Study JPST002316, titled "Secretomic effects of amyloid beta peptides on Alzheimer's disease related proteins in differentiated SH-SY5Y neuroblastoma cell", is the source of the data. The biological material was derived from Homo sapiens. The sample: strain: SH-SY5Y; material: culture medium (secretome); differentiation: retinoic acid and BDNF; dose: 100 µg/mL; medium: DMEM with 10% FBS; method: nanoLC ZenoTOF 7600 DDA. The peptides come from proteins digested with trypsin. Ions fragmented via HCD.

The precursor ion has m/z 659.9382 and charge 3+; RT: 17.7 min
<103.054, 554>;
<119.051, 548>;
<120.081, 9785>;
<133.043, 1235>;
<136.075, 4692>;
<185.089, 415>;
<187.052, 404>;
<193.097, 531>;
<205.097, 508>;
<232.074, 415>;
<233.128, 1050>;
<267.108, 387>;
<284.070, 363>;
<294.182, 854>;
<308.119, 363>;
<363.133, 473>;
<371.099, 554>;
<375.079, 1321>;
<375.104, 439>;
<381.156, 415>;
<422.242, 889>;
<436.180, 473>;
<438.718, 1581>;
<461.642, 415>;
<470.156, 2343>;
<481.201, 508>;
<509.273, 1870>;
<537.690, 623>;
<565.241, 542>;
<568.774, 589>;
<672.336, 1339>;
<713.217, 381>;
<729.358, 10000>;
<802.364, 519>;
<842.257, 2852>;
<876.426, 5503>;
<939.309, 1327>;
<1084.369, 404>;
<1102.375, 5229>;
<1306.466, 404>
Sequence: C[+57.0215]AC[+57.0215]SN[-17.0265]HEPYFGYSGAFK
Probability correct: 0.60
Lower-ranked matches: -
Measured neutral mass: 1976.793 Da
What each peak is:
<103.054, 554> n/a;
<119.051, 548> n/a;
<120.081, 9785> imm. F;
<133.043, 1235> a1;
<136.075, 4692> imm. Y;
<185.089, 415> n/a;
<187.052, 404> n/a;
<193.097, 531> n/a;
<205.097, 508> int(FG);
<232.074, 415> b2;
<233.128, 1050> n/a;
<267.108, 387> int(HE);
<284.070, 363> n/a;
<294.182, 854> y2;
<308.119, 363> n/a;
<363.133, 473> n/a;
<371.099, 554> n/a;
<375.079, 1321> n/a;
<375.104, 439> n/a;
<381.156, 415> n/a;
<422.242, 889> y4;
<436.180, 473> n/a;
<438.718, 1581> y8++;
<461.642, 415> b8-NH3++;
<470.156, 2343> b8++;
<481.201, 508> n/a;
<509.273, 1870> y5;
<537.690, 623> n/a;
<565.241, 542> n/a;
<568.774, 589> y10++;
<672.336, 1339> y6;
<713.217, 381> b6;
<729.358, 10000> y7;
<802.364, 519> n/a;
<842.257, 2852> b7;
<876.426, 5503> y8;
<939.309, 1327> b8;
<1084.369, 404> b9-H2O;
<1102.375, 5229> b9;
<1306.466, 404> b11